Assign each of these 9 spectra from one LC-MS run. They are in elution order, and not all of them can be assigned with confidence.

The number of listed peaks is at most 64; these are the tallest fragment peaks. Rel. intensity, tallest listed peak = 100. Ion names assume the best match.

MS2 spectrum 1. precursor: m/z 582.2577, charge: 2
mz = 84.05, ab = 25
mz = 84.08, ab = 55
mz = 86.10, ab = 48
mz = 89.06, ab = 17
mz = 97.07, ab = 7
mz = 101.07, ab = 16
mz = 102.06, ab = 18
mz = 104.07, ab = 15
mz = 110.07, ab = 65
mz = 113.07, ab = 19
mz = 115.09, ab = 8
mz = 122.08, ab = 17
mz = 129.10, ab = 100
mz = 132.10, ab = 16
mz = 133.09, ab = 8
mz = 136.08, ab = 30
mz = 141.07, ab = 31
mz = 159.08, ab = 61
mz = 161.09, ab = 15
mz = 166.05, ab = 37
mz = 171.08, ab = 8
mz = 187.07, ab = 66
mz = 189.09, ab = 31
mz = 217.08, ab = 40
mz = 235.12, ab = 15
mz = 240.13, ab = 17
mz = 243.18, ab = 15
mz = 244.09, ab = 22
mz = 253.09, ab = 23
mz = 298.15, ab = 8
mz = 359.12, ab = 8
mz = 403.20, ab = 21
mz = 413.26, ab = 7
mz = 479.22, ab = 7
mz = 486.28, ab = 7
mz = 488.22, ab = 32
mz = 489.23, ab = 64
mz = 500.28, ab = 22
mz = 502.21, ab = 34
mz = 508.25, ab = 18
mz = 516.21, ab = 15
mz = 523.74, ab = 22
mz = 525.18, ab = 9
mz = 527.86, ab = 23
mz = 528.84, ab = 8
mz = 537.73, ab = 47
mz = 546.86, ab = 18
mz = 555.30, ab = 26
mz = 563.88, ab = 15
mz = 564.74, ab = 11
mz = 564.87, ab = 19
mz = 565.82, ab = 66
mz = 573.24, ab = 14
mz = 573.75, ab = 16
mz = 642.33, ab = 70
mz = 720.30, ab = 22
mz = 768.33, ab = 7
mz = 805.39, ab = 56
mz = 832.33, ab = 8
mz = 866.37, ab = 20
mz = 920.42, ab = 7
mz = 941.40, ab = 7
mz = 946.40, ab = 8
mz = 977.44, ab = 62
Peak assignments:
- 161.09: y2+
- 298.15: y3+
- 555.30: y5+
- 642.33: y6+
- 805.39: y7+
- 403.20: y7++
- 920.42: y8+
- 977.44: y9+
- 489.23: y9++
- 187.07: b2+
- 244.09: b3+
- 359.12: b4+
- 866.37: b8+
- 502.21: b9++
- 537.73: b10++
- 159.08: a2+
- 573.75: prec-NH3++
- 171.08: int(ST-H2O)
- 189.09: int(ST)
- 508.25: int(YSTR)
- 84.05: E-H2O immonium
- 102.06: E immonium
- 110.07: H immonium
- 136.08: Y immonium
Best hit: GEGDYSTRHAA
Assignment confidence: very high, 99%
Explained intensity: 48%; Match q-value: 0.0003; Organism: Homo sapiens; Measured neutral mass: 1162.501 Da; Order not fixed by the main ion series: G1-E2, T7-R8

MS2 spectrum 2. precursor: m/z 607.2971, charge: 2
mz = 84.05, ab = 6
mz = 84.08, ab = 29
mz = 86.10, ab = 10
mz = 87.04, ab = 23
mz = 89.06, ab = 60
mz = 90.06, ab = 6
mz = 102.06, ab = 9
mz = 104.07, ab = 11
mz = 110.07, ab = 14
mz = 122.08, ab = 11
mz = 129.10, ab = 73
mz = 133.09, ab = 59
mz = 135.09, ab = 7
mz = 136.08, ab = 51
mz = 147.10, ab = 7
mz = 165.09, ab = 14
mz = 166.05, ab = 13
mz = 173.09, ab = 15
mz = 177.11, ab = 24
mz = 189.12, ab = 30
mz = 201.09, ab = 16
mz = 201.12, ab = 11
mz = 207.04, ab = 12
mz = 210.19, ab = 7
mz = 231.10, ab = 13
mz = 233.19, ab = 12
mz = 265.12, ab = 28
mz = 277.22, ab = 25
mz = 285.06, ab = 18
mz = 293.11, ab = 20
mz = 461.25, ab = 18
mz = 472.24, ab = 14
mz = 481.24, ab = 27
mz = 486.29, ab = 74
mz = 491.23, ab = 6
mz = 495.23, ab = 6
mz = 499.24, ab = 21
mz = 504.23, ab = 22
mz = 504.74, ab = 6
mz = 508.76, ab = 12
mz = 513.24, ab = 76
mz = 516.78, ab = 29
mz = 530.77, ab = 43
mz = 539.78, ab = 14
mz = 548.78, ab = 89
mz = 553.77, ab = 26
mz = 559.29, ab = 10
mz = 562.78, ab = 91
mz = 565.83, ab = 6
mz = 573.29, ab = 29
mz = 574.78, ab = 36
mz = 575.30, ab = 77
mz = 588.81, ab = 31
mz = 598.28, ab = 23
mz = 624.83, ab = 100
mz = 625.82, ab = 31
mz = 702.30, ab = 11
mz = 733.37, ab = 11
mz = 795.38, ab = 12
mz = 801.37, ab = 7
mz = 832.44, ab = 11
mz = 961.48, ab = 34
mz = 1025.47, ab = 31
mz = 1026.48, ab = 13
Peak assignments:
- 90.06: y1+
- 189.12: y2+
- 461.25: y8++
- 293.11: b2+
- 795.38: b6+
- 1025.47: b8+
- 513.24: b8++
- 562.78: b9++
- 472.24: y5-H2O+
- 573.29: y6-CH4SO+
- 961.48: b8-CH4SO+
- 504.23: b8-H2O++
- 553.77: b9-H2O++
- 265.12: a2+
- 575.30: prec-CH4SO++
- 84.05: E-H2O immonium
- 84.08: K-NH3 immonium
- 102.06: E immonium
- 136.08: Y immonium
Best hit: YEKRM[Oxidation]ATEVA
Assignment confidence: high, 90%
Explained intensity: 36%; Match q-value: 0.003; Organism: Homo sapiens; Measured neutral mass: 1212.580 Da; Order not fixed by the main ion series: Y1-E2, K3-A6, T7-E8

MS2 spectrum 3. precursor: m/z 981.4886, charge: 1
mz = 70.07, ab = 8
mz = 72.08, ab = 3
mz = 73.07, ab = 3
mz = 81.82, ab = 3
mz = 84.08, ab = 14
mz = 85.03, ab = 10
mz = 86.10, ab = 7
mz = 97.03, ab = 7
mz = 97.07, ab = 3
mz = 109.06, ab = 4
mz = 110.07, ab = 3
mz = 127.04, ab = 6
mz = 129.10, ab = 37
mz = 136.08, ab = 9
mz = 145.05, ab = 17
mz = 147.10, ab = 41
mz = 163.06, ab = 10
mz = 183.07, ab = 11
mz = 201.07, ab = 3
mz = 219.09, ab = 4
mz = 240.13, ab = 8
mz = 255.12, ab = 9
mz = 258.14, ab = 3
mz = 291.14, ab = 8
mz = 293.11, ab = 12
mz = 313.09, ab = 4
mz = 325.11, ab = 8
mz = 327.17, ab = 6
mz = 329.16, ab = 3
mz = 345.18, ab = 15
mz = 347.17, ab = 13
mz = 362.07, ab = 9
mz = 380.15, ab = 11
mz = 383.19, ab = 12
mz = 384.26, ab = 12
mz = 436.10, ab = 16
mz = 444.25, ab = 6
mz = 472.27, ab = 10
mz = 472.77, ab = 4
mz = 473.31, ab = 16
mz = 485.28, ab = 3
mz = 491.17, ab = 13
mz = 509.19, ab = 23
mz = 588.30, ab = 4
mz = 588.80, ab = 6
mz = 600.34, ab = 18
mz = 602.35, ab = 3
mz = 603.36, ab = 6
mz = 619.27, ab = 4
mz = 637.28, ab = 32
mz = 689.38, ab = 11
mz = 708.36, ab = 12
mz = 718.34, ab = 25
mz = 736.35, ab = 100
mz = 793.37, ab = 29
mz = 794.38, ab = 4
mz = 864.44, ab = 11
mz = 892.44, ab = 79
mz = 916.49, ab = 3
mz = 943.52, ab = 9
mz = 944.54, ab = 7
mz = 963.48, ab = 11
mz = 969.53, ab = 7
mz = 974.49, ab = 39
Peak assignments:
- 473.31: y5+
- 602.35: y6+
- 689.38: y7+
- 293.11: b2+
- 380.15: b3+
- 509.19: b4+
- 637.28: b5+
- 736.35: b6+
- 793.37: b7+
- 892.44: b8+
- 491.17: b4-H2O+
- 619.27: b5-H2O+
- 718.34: b6-H2O+
- 708.36: a6+
- 864.44: a8+
- 963.48: prec-H2O+
- 240.13: int(EK-H2O)
- 258.14: int(EK)
- 327.17: int(SEK-H2O)
- 345.18: int(SEK)
- 384.26: int(KVGV)
- 444.25: int(SEKV)
- 72.08: V immonium
- 84.08: K-NH3 immonium
- 136.08: Y immonium
Best hit: YESEKVGVA
Assignment confidence: very high, 99%
Explained intensity: 55%; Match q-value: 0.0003; Organism: Homo sapiens; Measured neutral mass: 980.481 Da; Order not fixed by the main ion series: Y1-E2

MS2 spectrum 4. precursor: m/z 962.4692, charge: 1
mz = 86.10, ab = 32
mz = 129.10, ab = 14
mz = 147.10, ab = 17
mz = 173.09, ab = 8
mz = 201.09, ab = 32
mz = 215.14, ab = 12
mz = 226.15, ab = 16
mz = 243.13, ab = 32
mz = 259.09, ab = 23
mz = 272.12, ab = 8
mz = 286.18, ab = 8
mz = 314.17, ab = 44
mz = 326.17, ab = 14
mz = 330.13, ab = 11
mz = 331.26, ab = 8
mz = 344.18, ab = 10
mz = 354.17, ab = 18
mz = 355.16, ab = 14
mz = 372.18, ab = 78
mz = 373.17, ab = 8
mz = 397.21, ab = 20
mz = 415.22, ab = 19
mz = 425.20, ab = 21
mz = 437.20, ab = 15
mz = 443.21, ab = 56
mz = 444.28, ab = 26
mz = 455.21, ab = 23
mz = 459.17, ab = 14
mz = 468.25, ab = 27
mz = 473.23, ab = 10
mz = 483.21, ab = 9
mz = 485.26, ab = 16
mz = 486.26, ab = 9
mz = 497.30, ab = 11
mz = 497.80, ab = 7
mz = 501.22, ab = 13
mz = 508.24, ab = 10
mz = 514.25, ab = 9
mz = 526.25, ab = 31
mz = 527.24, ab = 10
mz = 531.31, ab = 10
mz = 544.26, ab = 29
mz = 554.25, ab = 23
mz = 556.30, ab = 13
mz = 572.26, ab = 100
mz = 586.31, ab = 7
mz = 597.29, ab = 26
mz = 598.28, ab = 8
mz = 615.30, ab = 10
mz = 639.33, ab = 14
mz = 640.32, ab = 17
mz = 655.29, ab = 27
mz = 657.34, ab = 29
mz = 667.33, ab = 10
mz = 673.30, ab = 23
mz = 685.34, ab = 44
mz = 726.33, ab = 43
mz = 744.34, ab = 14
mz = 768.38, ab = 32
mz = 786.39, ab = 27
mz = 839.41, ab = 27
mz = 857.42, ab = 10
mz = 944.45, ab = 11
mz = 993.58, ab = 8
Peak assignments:
- 201.09: b2+
- 314.17: b3+
- 443.21: b4+
- 572.26: b5+
- 685.34: b6+
- 786.39: b7+
- 857.42: b8+
- 425.20: b4-H2O+
- 554.25: b5-H2O+
- 667.33: b6-H2O+
- 768.38: b7-H2O+
- 839.41: b8-H2O+
- 173.09: a2+
- 286.18: a3+
- 415.22: a4+
- 544.26: a5+
- 657.34: a6+
- 944.45: prec-H2O+
- 326.17: int(ELT-H2O)
- 344.18: int(ELT)
- 354.17: int(EIE-H2O)
- 372.18: int(EIE)
- 473.23: int(EELT)
- 485.26: int(IEEL)
- 501.22: int(EIEE)
- 86.10: L/I immonium
Best hit: AEIEELTAS
Assignment confidence: low, 60%
Lower-ranked matches: EEIAETLAS [very low, 35%]
Measured neutral mass: 961.462 Da

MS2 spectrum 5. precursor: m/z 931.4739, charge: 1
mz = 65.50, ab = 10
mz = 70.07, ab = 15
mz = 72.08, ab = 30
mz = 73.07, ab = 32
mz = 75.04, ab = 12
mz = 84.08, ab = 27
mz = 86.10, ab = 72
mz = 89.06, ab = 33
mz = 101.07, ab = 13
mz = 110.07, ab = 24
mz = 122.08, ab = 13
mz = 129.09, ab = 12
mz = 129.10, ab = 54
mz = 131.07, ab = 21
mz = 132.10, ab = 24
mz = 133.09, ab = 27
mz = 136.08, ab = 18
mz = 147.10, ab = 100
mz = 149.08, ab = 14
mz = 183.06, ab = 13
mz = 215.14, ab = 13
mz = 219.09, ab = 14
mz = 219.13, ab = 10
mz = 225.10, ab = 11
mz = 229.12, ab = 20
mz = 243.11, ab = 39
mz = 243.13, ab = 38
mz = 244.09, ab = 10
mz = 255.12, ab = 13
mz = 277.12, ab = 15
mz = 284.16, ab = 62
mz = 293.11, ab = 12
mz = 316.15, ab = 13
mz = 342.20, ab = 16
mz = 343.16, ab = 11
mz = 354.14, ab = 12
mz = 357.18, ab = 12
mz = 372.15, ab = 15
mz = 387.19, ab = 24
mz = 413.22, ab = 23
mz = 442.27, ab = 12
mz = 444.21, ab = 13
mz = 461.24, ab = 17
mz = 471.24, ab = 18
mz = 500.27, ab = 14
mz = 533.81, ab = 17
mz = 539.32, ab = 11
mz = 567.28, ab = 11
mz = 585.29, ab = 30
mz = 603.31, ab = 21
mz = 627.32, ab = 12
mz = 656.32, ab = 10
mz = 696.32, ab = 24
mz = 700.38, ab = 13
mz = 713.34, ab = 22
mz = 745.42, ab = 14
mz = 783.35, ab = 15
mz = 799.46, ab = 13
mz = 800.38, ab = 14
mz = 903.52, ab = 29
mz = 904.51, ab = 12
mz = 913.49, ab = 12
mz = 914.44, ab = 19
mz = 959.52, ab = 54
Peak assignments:
- 132.10: y1+
- 219.13: y2+
- 461.24: y4+
- 243.13: b2+
- 342.20: b3+
- 471.24: b4+
- 585.29: b5+
- 713.34: b6+
- 800.38: b7+
- 444.21: y4-NH3+
- 567.28: b5-H2O+
- 696.32: b6-NH3+
- 783.35: b7-NH3+
- 215.14: a2+
- 914.44: prec-NH3+
- 343.16: int(VEN)
- 354.14: int(ENQ-H2O)
- 372.15: int(ENQ)
- 72.08: V immonium
- 86.10: L/I immonium
- 101.07: Q immonium
Best hit: LEVENQSL
Assignment confidence: very high, 99%
Explained intensity: 32%; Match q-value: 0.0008; Organism: Homo sapiens; Measured neutral mass: 930.467 Da; Order not fixed by the main ion series: L1-E2

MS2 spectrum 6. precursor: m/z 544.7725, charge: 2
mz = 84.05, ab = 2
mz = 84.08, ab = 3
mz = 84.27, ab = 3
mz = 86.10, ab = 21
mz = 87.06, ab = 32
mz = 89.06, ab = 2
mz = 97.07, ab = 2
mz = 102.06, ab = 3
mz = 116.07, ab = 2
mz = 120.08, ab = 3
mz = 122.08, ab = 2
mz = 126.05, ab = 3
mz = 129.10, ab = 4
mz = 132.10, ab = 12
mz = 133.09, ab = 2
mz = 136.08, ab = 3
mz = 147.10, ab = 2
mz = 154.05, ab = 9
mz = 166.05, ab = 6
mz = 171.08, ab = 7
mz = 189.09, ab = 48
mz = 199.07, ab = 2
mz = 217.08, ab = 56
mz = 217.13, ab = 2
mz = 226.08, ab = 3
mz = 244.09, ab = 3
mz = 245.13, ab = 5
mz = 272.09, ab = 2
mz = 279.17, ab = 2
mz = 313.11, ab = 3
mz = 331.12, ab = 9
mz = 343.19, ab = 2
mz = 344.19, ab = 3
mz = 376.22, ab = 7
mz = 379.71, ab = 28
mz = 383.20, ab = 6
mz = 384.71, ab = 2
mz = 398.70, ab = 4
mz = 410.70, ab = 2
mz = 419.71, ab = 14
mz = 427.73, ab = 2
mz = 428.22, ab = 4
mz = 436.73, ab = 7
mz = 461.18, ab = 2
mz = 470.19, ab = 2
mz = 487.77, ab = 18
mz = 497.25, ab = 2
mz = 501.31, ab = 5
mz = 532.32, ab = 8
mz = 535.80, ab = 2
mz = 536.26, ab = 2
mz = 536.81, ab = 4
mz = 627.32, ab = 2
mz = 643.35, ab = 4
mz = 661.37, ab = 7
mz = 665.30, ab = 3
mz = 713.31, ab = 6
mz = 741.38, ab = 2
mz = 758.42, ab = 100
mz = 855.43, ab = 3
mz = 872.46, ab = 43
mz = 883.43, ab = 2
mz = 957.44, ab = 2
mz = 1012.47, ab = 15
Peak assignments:
- 132.10: y1+
- 279.17: y2+
- 376.22: y3+
- 532.32: y4+
- 661.37: y5+
- 758.42: y6+
- 379.71: y6++
- 872.46: y7+
- 436.73: y7++
- 217.08: b2+
- 331.12: b3+
- 957.44: b8+
- 643.35: y5-H2O+
- 855.43: y7-NH3+
- 427.73: y7-H2O++
- 428.22: y7-NH3++
- 199.07: b2-H2O+
- 313.11: b3-H2O+
- 189.09: a2+
- 536.26: prec-NH3++
- 217.13: int(PF-CO)
- 226.08: int(EN-H2O)
- 244.09: int(EN)
- 245.13: int(PF)
- 383.20: int(PER)
- 470.19: int(ENPE)
- 497.25: int(NPER)
- 627.32: int(PERPF)
- 84.05: E-H2O immonium
- 86.10: L/I immonium
- 87.06: N immonium
- 102.06: E immonium
- 120.08: F immonium
Best hit: SENPERPFL
Assignment confidence: very high, 99%
Explained intensity: 76%; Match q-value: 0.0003; Organism: Homo sapiens; Measured neutral mass: 1087.530 Da; Order not fixed by the main ion series: S1-E2

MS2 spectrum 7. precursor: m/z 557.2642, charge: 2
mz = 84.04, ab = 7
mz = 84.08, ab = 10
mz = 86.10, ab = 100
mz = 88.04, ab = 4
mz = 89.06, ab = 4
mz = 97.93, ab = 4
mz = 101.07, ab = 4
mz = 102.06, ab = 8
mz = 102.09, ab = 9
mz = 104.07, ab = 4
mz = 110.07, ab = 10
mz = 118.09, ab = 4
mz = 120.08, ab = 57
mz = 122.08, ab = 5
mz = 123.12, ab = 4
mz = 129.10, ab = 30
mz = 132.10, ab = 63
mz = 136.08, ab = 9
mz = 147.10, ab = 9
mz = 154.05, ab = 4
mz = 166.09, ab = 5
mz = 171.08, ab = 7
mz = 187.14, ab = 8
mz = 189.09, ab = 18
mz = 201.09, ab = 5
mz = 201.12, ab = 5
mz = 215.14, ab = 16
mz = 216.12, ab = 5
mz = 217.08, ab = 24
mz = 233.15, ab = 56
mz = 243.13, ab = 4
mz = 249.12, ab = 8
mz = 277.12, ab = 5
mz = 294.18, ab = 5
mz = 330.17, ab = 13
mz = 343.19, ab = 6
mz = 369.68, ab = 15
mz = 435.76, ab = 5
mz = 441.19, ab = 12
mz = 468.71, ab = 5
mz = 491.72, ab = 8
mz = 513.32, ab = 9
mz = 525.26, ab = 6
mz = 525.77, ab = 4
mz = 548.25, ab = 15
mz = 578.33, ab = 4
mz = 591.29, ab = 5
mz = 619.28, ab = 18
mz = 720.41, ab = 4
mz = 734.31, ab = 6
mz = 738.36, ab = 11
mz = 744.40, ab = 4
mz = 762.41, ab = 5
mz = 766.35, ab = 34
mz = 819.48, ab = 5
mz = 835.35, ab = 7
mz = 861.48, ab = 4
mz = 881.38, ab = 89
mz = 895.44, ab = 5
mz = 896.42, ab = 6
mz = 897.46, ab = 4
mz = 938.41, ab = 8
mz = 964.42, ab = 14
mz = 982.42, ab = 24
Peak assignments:
- 132.10: y1+
- 233.15: y2+
- 277.12: b2+
- 619.28: b5+
- 766.35: b6+
- 881.38: b7+
- 441.19: b7++
- 982.42: b8+
- 491.72: b8++
- 215.14: y2-H2O+
- 330.17: y3-H2O+
- 964.42: b8-H2O+
- 249.12: a2+
- 591.29: a5+
- 738.36: a6+
- 189.09: int(DT-CO)
- 217.08: int(DT)
- 84.04: E-H2O immonium
- 86.10: L/I immonium
- 88.04: D immonium
- 102.06: E immonium
- 120.08: F immonium
Best hit: FERDAFDTL
Assignment confidence: very high, 99%
Explained intensity: 68%; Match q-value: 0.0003; Organism: Homo sapiens; Measured neutral mass: 1112.514 Da; Order not fixed by the main ion series: F1-E2, R3-A5

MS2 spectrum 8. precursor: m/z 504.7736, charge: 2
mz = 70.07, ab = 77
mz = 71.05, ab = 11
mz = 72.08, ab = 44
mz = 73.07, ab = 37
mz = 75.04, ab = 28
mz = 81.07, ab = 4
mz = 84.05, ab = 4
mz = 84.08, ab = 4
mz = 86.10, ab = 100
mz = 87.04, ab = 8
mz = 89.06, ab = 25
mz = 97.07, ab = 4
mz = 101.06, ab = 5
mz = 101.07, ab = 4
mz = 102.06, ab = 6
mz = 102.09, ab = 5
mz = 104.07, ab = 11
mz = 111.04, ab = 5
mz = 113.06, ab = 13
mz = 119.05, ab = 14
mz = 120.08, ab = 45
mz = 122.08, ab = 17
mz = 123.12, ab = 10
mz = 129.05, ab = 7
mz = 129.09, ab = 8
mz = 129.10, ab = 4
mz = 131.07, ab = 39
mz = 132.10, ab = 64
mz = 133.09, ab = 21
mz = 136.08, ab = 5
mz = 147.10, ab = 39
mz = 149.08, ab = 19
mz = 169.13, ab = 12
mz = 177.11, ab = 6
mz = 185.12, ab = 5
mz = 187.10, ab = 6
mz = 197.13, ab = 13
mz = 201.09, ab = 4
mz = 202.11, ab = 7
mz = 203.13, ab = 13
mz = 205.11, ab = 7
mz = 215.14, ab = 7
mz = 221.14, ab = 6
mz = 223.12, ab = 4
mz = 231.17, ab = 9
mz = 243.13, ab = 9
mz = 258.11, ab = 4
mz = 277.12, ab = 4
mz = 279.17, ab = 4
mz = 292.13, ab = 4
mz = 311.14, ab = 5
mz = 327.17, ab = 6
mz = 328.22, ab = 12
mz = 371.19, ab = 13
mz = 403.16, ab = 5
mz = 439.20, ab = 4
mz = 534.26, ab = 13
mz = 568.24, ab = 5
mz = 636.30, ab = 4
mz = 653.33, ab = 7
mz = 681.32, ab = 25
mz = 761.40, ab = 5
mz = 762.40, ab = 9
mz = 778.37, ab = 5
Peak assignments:
- 132.10: y1+
- 231.17: y2+
- 328.22: y3+
- 243.13: b2+
- 371.19: b3+
- 534.26: b4+
- 681.32: b5+
- 778.37: b6+
- 215.14: a2+
- 653.33: a5+
- 169.13: int(PV-CO)
- 197.13: int(PV)
- 258.11: int(EQ)
- 292.13: int(QY)
- 311.14: int(YF)
- 439.20: int(QYF)
- 568.24: int(EQYF)
- 70.07: P immonium
- 72.08: V immonium
- 84.05: E-H2O immonium
- 86.10: L/I immonium
- 101.07: Q immonium
- 102.06: E immonium
- 120.08: F immonium
- 136.08: Y immonium
Best hit: IEQYFPVL
Assignment confidence: very high, 99%
Explained intensity: 53%; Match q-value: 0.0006; Organism: Homo sapiens; Measured neutral mass: 1007.533 Da; Order not fixed by the main ion series: I1-E2

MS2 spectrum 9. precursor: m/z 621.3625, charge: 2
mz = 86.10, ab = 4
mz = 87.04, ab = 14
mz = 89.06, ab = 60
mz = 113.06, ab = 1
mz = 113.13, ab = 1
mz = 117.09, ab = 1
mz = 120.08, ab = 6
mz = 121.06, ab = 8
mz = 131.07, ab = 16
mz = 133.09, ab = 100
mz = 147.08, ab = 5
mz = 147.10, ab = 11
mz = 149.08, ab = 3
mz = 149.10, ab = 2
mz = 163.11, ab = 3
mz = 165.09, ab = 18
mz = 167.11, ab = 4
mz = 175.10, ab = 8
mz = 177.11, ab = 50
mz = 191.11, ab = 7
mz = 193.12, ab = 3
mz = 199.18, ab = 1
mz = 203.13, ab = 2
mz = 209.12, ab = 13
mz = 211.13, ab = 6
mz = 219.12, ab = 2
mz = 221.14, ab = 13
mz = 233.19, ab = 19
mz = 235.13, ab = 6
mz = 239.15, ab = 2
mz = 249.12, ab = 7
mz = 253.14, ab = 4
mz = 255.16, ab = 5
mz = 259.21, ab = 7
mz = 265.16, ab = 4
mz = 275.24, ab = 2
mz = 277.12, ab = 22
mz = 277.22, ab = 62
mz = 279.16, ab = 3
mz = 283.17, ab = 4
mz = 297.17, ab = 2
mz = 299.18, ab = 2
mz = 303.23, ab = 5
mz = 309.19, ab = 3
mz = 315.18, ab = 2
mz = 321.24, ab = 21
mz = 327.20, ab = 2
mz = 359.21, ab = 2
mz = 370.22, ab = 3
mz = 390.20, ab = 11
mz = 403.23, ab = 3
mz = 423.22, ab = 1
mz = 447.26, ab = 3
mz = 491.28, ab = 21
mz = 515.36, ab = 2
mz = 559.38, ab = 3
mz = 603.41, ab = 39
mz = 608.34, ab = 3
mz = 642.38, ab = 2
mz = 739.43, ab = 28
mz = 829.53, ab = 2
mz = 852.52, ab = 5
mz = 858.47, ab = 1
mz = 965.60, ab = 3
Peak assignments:
- 642.38: y6+
- 739.43: y7+
- 370.22: y7++
- 852.52: y8+
- 965.60: y9+
- 277.12: b2+
- 390.20: b3+
- 249.12: a2+
- 86.10: L/I immonium
- 120.08: F immonium
Best hit: FEILPPDIGKL
Assignment confidence: high, 90%
Explained intensity: 14%; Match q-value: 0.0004; Organism: Homo sapiens; Measured neutral mass: 1240.710 Da; Order not fixed by the main ion series: F1-E2, P6-L11

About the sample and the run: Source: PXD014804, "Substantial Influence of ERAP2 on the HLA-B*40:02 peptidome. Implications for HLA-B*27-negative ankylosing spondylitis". This one is from Homo sapiens. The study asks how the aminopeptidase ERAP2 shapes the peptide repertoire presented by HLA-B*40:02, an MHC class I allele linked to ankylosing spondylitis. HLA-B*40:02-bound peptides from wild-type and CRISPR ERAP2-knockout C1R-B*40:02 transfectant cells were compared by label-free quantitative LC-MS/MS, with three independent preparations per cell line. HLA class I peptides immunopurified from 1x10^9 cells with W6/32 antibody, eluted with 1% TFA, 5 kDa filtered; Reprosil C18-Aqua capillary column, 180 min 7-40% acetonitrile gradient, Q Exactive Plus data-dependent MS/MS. Sample conditions: strain: HMy2.C1R transfected with HLA-B*40:02; material: B lymphoblastoid cells; extract: HLA class I-bound peptides (W6/32 immunoaffinity, acid elution). No protease digestion was performed before the peptides were measured. How were the ions fragmented? By HCD.